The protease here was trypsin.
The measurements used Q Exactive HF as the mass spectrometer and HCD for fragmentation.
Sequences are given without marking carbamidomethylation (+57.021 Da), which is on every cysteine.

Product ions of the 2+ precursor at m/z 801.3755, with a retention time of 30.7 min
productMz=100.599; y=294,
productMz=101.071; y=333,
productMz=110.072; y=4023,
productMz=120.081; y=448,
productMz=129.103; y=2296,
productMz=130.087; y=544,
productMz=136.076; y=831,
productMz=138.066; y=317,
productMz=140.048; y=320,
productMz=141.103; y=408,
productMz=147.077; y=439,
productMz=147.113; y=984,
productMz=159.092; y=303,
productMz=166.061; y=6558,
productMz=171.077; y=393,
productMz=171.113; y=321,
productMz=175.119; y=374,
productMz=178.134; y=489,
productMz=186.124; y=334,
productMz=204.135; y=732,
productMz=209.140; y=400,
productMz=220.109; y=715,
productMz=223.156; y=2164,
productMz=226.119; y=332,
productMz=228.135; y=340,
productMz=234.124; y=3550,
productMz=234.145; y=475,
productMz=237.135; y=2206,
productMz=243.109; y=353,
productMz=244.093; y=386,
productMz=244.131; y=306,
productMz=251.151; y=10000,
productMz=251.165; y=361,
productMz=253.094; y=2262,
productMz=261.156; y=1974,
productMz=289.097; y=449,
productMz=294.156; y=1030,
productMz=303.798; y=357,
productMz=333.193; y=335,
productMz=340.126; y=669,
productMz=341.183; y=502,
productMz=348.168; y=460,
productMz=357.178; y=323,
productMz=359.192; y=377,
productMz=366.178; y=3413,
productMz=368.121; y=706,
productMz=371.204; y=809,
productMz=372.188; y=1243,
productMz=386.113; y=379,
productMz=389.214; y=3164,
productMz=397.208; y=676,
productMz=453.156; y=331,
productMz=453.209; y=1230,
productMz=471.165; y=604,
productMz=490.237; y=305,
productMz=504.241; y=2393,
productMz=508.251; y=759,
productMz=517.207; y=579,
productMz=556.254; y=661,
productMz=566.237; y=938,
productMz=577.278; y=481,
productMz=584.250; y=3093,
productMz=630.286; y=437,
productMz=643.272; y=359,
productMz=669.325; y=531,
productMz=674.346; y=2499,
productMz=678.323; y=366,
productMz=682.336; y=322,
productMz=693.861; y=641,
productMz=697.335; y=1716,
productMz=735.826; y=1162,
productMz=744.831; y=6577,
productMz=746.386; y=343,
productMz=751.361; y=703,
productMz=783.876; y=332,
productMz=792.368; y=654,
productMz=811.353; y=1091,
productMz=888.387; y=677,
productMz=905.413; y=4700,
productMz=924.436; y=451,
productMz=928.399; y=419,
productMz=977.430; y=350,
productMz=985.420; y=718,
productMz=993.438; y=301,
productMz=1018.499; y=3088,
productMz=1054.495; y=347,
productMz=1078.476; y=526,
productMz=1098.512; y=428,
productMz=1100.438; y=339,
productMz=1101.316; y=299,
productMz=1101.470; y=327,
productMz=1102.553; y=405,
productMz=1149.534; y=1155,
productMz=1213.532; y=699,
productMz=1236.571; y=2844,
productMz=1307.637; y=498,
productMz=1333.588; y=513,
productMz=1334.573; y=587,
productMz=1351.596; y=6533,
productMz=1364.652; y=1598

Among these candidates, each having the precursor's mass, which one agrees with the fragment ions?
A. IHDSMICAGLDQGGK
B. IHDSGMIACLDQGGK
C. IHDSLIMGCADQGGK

IHDSMICAGLDQGGK, option A. Series b and y, matched ions: 21 for A, 15 for B and 14 for C.

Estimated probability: 99%
Interpreted peaks:
251.151 → b2
744.831 → y14^2+
1351.596 → y13
905.413 → y9
110.072 → H immonium
366.178 → b3
389.214 → y4
584.250 → b5
1018.499 → y10
1236.571 → y12
674.346 → y7
504.241 → y5
129.103 → y1-H2O
253.094 → internal HD
223.156 → a2
261.156 → y3
697.335 → b6
372.188 → y4-NH3
453.209 → b4
735.826 → y14-H2O^2+
1149.534 → y11
147.113 → y1
566.237 → b5-H2O
371.204 → y4-H2O
204.135 → y2
985.420 → b9
1213.532 → b11
888.387 → y9-NH3
340.126 → internal HDS
556.254 → a5
792.368 → precursor-H2O^2+
471.165 → internal HDSM
1334.573 → y13-NH3
130.087 → y1-NH3
1333.588 → y13-H2O
348.168 → b3-H2O
289.097 → internal CAG
1098.512 → b10
928.399 → b8
244.093 → internal DQ
243.109 → internal QGG
186.124 → y2-H2O
101.071 → Q immonium
357.178 → internal LDQ
171.113 → internal GL
244.131 → y3-NH3